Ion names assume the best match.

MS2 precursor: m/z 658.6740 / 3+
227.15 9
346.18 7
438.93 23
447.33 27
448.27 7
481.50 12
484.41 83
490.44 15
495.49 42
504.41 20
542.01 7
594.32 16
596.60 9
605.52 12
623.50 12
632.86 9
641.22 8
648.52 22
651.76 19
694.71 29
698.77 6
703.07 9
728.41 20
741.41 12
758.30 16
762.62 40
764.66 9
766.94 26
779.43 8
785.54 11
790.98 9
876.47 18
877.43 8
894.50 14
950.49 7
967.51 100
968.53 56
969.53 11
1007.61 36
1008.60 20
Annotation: none
Peptide call: no reliable match
Precursor neutral mass: 1973.000 Da

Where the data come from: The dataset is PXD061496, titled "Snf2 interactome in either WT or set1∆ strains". The sample was obtained from Saccharomyces cerevisiae. The sample: material: Snf2-GFP affinity purification; extract: GFP nanobody pull-down, in-gel trypsin digest. The enzyme used for digestion was trypsin. Analysis was carried out on Orbitrap Fusion. Fragments were measured at unit resolution, so match them within 0.5 m/z.